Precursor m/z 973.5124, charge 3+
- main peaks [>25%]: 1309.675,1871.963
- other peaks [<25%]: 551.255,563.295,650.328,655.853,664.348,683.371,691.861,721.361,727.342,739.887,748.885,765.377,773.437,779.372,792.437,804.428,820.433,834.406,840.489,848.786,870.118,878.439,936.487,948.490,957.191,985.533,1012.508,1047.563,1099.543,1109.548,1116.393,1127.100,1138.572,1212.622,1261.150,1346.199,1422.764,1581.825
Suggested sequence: NIGLGLDQHVPGHGTIPLSPYFFWPR, good
PTMs: none; Formula: C139H200N36O34; Calculated mass: 2917.5028 Da; Share of listed intensity explained: 78%; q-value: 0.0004; Measured neutral mass: 2917.515 Da; Order not shown by the fragments: N1-I2, G3-L4, G5-D7, Q8-H9, P11-T15, P20-R26
Fragment assignments: 563.295: int PGHGTI; 683.371: b7; 739.887: b15-18^2; 748.885: b15^2; 936.487: y16^2; 948.490: b9; 1012.508: y7; 1047.563: b10; 1099.543: y8; 1212.622: y9; 1261.150: y22^2; 1309.675: y10; 1346.199: y24^2; 1422.764: y11; 1871.963: y16

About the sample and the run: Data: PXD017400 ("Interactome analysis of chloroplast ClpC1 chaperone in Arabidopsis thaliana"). The material is from Arabidopsis thaliana. Sample conditions: material: rosette leaf, StrepTactin affinity eluate. Digested with trypsin. Recorded on Q Exactive.